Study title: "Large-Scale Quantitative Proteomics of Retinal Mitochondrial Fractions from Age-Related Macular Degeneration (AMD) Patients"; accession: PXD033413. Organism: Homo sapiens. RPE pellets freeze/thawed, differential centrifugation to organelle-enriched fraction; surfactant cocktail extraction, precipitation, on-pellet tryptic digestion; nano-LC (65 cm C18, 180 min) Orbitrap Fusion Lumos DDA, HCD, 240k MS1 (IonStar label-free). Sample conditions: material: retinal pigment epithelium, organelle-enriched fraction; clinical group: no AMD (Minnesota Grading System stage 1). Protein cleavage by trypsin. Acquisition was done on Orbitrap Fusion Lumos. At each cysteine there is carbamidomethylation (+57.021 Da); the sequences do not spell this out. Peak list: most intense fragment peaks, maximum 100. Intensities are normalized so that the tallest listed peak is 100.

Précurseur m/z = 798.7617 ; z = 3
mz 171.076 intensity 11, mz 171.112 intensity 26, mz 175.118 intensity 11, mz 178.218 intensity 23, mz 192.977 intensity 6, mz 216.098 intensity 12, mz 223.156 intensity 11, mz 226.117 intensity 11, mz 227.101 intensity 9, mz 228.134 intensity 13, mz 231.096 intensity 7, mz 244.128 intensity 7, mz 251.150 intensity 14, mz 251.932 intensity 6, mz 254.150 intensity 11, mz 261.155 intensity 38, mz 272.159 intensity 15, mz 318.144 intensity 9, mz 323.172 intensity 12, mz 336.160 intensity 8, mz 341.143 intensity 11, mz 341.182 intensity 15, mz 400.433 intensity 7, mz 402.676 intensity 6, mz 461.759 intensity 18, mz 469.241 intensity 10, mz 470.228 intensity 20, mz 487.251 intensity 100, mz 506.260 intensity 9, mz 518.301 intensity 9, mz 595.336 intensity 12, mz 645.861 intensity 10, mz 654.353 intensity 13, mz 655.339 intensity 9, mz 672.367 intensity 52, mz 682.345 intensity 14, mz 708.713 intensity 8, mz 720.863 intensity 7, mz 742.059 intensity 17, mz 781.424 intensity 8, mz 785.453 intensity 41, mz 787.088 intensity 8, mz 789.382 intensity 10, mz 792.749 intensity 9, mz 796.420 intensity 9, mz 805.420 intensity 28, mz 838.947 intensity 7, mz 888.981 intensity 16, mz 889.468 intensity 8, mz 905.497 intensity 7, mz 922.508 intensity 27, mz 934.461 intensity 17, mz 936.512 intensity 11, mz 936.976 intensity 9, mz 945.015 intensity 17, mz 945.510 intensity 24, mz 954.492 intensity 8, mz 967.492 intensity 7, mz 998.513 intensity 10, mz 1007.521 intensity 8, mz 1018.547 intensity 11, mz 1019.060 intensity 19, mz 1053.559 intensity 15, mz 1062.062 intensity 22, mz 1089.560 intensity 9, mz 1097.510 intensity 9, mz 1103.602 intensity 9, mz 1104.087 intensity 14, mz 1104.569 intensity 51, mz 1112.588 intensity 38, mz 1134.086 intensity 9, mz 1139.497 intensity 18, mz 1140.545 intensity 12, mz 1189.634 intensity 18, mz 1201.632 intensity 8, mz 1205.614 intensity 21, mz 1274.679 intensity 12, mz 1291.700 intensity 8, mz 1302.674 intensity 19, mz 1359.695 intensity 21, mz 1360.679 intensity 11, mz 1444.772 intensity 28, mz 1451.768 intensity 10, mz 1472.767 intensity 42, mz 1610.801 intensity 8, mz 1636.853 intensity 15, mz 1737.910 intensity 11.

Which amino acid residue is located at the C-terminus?
That is lysine (K).

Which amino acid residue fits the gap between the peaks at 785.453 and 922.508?
The match is histidine (H): gap 137.055, residue mass 137.059.

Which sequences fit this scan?
GITSFLVDRDTPGLHIGKPENK
Conf.: 0.99

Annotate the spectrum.
b2	171.11
internal LH-28	223.16
internal PE	227.10
y4(2+)	244.13
internal LH	251.15
b3-18	254.15
y2	261.16
b3	272.16
internal PEN	341.14
b4-18	341.18
y8(2+)	461.76
y4-18	469.24
y4-17	470.23
y4	487.25
b5	506.26
y9(2+)	518.30
y11(2+)	595.34
y12(2+)	645.86
y6-18	654.35
y6-17	655.34
y6	672.37
y20(3+)	742.06
y14(2+)	781.42
y7	785.45
b15-18(2+)	796.42
b15(2+)	805.42
y15(2+)	838.95
y8	922.51
y17(2+)	945.02
b18-18(2+)	945.51
y18(2+)	1018.55
y19-17(2+)	1053.56
y19(2+)	1062.06
b10	1104.57
y20(2+)	1112.59
b11	1205.61
a12	1274.68
b12	1302.67
b13	1359.70
a14	1444.77
b14	1472.77